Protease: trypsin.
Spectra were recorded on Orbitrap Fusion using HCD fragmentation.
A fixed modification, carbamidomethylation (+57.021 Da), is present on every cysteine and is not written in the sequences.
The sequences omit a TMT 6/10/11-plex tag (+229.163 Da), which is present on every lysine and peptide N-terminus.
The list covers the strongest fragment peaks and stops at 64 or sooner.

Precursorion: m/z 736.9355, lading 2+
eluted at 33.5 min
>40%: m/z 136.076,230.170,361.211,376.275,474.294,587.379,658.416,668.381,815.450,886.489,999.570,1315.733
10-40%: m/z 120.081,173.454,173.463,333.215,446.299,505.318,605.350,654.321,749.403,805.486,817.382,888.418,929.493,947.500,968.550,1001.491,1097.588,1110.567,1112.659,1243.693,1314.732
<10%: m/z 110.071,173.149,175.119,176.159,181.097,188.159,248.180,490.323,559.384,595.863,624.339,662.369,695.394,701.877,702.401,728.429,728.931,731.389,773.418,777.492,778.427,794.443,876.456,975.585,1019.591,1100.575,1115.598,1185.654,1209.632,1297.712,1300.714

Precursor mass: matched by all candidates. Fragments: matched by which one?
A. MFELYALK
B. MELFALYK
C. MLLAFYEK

Choice C, MLLAFYEK. Matched b and y ions: 4 for A, 4 for B and 14 for C.

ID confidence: near certain
Explained peaks: 376.275 y1, 505.318 y2, 668.381 y3, 815.450 y4, 886.489 y5, 999.570 y6, 1112.659 y7, 361.211 b1, 474.294 b2, 587.379 b3, 658.416 b4, 805.486 b5, 968.550 b6, 1097.588 b7, 333.215 a1, 446.299 a2, 559.384 a3, 777.492 a5, 120.081 Imm-F, 136.076 Imm-Y, 230.170 whole tag